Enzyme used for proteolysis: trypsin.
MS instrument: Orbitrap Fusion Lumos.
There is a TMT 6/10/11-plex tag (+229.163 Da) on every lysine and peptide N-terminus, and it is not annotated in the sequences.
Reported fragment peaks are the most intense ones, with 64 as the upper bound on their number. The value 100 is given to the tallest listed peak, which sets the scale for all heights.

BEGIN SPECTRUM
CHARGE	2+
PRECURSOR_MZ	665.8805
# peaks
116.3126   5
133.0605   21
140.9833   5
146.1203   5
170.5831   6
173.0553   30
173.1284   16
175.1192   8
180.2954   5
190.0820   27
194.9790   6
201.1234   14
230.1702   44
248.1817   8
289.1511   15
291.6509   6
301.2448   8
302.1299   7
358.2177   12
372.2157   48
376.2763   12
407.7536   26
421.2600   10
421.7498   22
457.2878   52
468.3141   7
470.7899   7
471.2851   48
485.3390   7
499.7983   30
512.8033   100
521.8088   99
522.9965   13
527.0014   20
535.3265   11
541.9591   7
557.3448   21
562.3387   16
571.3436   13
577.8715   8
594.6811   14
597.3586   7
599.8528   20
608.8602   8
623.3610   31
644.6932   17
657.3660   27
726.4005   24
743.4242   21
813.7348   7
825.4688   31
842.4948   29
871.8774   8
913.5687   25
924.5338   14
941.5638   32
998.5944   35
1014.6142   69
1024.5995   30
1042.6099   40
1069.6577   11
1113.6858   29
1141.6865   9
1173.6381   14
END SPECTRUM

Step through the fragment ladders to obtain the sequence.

Taking the precursor at m/z 665.8805 with its charge of 2+, we get a neutral mass of 1329.746 Da.

The y-ion series, read from the C-terminus, with a start of 19.018 (water plus a proton):
y1 133.0605: +114.0427 = N
y2 190.0820: +57.0215 = G
y3 289.1511: +99.0691 = V
Remaining mass between the last y ion and MH+: 1041.60 = an unresolved gap

b ions read from the N-terminal end; the starting point is a proton (1.007):
b2 485.3390: +484.3317 = a gap that could be R + V, after taking off the terminal +229.16
b4 743.4242: +258.0852 = a gap consistent with E + E
b5 842.4948: +99.0706 = V
b6 941.5638: +99.0690 = V
b7 1042.6099: +101.0461 = T
b8 1141.6865: +99.0766 = V
Gap from the last b ion to MH+ - H2O: 171.06 = a gap that could be G + N

From these steps alone: <gap 484.3317><gap 258.0852>VVTVGN.

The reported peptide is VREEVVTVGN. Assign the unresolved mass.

(tmt)-VR weighs 484.332, for the gap of 484.3317.
EE weighs 258.085, for the gap of 258.0852.
The peptide's calculated mass is 1329.746 Da.

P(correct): 0.99
Peak assignments:
- 133.06: y1
- 173.06: y2-NH3
- 173.13: int VT-CO
- 190.08: y2
- 201.12: int VT
- 230.17: intact tag
- 289.15: y3
- 301.24: a1
- 421.75: b5^2+
- 468.31: b2-NH3
- 471.29: b6^2+
- 485.34: b2
- 512.80: b7-H2O^2+
- 521.81: b7^2+
- 562.34: b8-H2O^2+
- 571.34: b8^2+
- 597.36: b3-NH3
- 599.85: b9^2+
- 657.37: p-NH3^2+
- 726.40: b4-NH3
- 743.42: b4
- 825.47: b5-NH3
- 842.49: b5
- 913.57: a6
- 924.53: b6-NH3
- 941.56: b6
- 1014.61: a7
- 1024.60: b7-H2O
- 1042.61: b7
- 1113.69: a8
- 1141.69: b8